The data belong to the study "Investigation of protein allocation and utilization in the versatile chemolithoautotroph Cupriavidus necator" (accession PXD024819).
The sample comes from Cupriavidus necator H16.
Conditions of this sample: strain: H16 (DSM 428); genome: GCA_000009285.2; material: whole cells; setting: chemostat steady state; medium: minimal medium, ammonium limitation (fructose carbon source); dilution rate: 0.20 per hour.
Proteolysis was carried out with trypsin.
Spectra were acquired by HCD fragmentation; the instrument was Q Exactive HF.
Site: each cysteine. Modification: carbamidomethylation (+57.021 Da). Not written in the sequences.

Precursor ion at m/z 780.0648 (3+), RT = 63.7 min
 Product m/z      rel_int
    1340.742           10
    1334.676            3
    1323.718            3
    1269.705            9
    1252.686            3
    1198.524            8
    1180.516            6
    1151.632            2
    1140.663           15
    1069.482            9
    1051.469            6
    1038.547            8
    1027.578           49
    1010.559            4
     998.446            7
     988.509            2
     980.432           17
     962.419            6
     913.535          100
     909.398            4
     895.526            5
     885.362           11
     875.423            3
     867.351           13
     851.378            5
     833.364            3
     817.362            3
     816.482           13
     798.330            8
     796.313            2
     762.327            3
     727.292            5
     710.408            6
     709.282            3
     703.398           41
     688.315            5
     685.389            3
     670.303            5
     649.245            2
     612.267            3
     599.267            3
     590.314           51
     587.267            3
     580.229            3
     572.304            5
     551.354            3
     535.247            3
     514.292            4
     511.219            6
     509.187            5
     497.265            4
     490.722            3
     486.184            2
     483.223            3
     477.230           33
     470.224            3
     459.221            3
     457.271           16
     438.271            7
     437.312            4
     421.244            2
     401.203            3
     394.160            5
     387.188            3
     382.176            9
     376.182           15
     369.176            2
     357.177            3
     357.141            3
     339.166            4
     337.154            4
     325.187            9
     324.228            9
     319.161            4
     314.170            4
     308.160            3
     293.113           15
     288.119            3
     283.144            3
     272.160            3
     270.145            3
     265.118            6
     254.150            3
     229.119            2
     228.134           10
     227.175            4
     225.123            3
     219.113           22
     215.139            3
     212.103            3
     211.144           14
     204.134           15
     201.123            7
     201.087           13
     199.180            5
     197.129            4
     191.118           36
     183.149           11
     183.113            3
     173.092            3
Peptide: AFYETDASLAEINPLILTGDGK, 99%
PTMs: none
Elemental formula: C105H164N24O36
Theoretical neutral mass: 2337.1740 Da
Bond coverage: 19 of 21
From protein: Succinate--CoA ligase [ADP-forming] subunit beta (sucC, Q0KE75)
Position in protein: 187-208
Precursor neutral mass: 2337.173 Da
Residues whose order the peaks leave open: A1-F2, G21-K22
Assigned peaks: 913.535 = y9 | 590.314 = y6 | 1027.578 = y10 | 703.398 = y7 | 191.118 = a2 | 477.230 = y5 | 219.113 = b2 | 980.432 = b9-H2O | 457.271 = y9²⁺ | 376.182 = y4 | 204.134 = y2 | 293.113 = internal-YE | 1140.663 = y11 | 211.144 = internal-PL | 816.482 = y8 | 201.087 = internal-AE | 867.351 = b8-H2O | 885.362 = b8 | 183.149 = internal-PL-CO | 228.134 = internal-IN | 1340.742 = y13 | 1069.482 = b10 | 382.176 = b3 | 1269.705 = y12 | 325.187 = internal-INP | 324.228 = internal-PLI | 798.330 = b7 | 1198.524 = b11 | 201.123 = internal-SL | 438.271 = internal-INPL | 998.446 = b9 | 265.118 = internal-YE-CO | 1051.469 = b10-H2O | 511.219 = b4 | 1180.516 = b11-H2O | 895.526 = y9-H2O | 727.292 = b6 | 199.180 = internal-LI-CO | 572.304 = y6-H2O | 509.187 = internal-YETD | 394.160 = internal-YET | 314.170 = internal-LAE | 197.129 = internal-LT-H2O | 319.161 = y3 | 227.175 = internal-LI | 339.166 = internal-EIN-H2O | 514.292 = y10²⁺ | 437.312 = internal-PLIL | 1010.559 = y10-NH3 | 459.221 = y5-H2O | 212.103 = internal-NP | 612.267 = b5 | 215.139 = internal-LT | 254.150 = internal-ASL-H2O | 387.188 = internal-DASL | 272.160 = internal-ASL | 288.119 = internal-TDA | 357.177 = internal-EIN | 173.092 = internal-AE-CO | 183.113 = internal-SL-H2O | 1252.686 = y12-NH3 | 401.203 = internal-SLAE | 483.223 = a4 | 685.389 = y7-H2O | 709.282 = b6-H2O | 1323.718 = y13-NH3